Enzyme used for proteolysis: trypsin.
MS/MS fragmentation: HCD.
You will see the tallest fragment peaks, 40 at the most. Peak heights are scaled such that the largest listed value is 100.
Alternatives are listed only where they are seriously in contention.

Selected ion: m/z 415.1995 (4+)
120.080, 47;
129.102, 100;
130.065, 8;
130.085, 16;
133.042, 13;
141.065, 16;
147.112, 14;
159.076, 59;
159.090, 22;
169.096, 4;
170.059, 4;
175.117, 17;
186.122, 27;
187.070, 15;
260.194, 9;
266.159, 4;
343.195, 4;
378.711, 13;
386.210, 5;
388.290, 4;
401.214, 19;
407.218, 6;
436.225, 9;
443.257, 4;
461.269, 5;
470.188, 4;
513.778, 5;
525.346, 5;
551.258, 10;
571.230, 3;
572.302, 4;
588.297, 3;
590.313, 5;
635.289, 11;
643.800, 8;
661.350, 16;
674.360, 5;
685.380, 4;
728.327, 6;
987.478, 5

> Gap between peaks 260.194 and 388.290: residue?
The distance between the peaks is 128.096, which fits the residue mass of lysine (K), 128.095.

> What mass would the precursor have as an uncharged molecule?
1656.769 Da. Working: subtract the proton mass 1.00728 from the m/z, then multiply by 4.

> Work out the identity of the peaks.
y1 147.112
y2 260.194
y3 388.290
y4 525.346
y5 685.380
y5 2+ 343.195
y6 2+ 378.711
y7 2+ 436.225
y10 2+ 643.800
b2 187.070
y1-H2O 129.102
y1-NH3 130.085
y10-NH3 2+ 635.289
a2 159.076
imm C(cam) 133.042
imm W 159.090

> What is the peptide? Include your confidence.
DAGKWNDDAC(cam)HKLK
Assignment confidence: very high, 99%
Not ruled out: n/a